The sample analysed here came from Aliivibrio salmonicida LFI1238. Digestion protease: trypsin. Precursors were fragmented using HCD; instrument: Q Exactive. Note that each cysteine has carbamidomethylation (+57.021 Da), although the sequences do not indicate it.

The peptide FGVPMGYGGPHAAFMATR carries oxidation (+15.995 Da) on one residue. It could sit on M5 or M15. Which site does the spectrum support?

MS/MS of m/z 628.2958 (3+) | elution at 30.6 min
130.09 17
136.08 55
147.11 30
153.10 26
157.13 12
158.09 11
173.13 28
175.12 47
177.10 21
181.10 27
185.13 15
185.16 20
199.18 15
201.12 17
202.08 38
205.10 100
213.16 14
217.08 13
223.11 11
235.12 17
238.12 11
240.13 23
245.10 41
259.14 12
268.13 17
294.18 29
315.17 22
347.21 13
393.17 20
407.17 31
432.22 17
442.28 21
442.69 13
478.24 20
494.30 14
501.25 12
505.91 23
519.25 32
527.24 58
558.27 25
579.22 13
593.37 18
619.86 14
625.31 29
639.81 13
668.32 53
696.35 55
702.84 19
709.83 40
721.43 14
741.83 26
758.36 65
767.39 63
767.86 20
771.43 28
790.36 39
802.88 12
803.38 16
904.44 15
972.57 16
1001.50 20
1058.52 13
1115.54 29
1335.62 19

The site is M5: FGVPM(ox)GYGGPHAAFMATR. What is seen for y13^2 at 668.32, y6 at 696.35 and y7 at 767.39 fits M5 and does not fit M15.

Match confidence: firm, 99%
Explained peaks: 175.12 y1; 347.21 y3; 478.24 y4; 625.31 y5; 696.35 y6; 767.39 y7; 904.44 y8; 1001.50 y9; 501.25 y9^2; 1058.52 y10; 1115.54 y11; 558.27 y11^2; 639.81 y12^2; 1335.62 y13; 668.32 y13^2; 741.83 y14^2; 790.36 y15^2; 527.24 y15^3; 205.10 b2; 158.09 y1-17; 259.14 y2-17; 709.83 y14-64^2; 758.36 y15-64^2; 177.10 a2; 235.12 int PH; 245.10 int PM(ox); 579.22 int PM(ox)GYGG; 136.08 imm. Y